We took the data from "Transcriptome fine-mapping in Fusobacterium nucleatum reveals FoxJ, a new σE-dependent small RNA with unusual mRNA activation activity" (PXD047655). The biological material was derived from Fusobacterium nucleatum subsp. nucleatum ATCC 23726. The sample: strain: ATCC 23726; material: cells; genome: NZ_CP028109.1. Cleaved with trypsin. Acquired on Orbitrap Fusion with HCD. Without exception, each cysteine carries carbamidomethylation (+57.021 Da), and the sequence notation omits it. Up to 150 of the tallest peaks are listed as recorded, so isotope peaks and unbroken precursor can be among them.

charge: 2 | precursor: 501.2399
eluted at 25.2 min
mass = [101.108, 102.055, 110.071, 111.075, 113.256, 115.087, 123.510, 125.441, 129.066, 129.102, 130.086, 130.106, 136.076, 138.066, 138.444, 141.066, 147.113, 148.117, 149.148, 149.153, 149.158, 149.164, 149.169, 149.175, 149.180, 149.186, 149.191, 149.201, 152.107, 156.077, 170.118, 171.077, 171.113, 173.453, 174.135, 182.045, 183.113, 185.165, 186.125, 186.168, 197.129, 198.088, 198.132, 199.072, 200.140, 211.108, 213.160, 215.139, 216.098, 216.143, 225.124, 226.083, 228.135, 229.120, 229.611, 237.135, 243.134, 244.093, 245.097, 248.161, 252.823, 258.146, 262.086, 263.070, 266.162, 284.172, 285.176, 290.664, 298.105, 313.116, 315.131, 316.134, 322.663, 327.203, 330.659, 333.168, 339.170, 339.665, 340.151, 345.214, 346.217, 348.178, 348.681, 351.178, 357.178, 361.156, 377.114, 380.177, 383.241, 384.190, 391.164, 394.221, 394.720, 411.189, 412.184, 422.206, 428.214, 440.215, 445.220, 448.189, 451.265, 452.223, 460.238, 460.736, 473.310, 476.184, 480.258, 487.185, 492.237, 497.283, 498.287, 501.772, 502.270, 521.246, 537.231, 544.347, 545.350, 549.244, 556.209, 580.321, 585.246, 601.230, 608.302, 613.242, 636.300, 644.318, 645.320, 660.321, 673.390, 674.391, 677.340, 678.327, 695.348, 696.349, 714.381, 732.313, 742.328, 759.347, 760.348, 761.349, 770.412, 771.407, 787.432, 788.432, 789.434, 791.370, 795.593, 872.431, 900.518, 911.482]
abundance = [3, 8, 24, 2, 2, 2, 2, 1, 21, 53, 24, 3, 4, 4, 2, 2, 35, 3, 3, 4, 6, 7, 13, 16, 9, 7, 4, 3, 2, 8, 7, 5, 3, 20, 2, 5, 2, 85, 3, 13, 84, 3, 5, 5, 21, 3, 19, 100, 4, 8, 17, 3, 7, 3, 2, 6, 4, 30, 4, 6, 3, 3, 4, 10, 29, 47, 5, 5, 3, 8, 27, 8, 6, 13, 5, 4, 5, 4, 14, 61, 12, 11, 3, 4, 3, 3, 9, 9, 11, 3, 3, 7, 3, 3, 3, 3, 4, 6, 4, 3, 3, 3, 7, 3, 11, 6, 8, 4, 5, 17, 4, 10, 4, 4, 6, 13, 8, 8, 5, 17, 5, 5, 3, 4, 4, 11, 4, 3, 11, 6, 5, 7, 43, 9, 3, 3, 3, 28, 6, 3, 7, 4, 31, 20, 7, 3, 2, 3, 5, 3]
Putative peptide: EIDM[+15.9949]NVHK, probability 0.99
Chemical formula: C41H68N12O15S; Theoretical neutral mass: 1000.4648 Da; Cleavages seen: 7 of 7; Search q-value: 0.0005; Organism: Fusobacterium nucleatum; Precursor neutral mass: 1000.465 Da
Peaks accounted for: 215.139 a(2) | 129.102 y(1)-H2O | 284.172 y(2) | 695.348 y(6)-CH4SO | 147.113 y(1) | 266.162 y(2)-H2O | 759.347 y(6) | 110.071 immonium H | 130.086 y(1)-NH3 | 497.283 y(4) | 225.124 b(2)-H2O | 580.321 y(5)-CH4SO | 340.151 b(3)-H2O | 348.178 y(6)-CH4SO 2+ | 383.241 y(3) | 644.318 y(5) | 377.114 int(DM[+15.9949]N) | 380.177 y(6) 2+ | 696.349 y(6)-CH4SO isotope | 480.258 y(4)-NH3 | 102.055 a(1) | 216.143 a(2) isotope | 760.348 y(6) isotope | 476.184 int(DM[+15.9949]NV) | 322.663 y(5) 2+ | 601.230 b(5)-H2O | 290.664 y(5)-CH4SO 2+ | 492.237 parent-H2O 2+ | 285.176 y(2) isotope | 487.185 b(4)-H2O | 498.287 y(4) isotope | 243.134 b(2) | 351.178 int(NVH) | 645.320 y(5) isotope | 348.681 y(6)-CH4SO 2+ isotope | 130.106 y(1)-H2O isotope | 872.431 y(7) | 148.117 y(1) isotope | 761.349 y(6) 2nd isotope | 791.370 b(7)-CH4SO | 101.108 immonium K | 361.156 int(M[+15.9949]NV) | 111.075 immonium H isotope
Probably co-isolated: VLNEAKPTK, charge 2, m/z 500.30; its peaks: 213.160 b(2) | 248.161 y(2) | 327.203 b(3) | 345.214 y(3) | 473.310 y(4) | 544.347 y(5) | 673.390 y(6) | 787.432 y(7) | 900.518 y(8)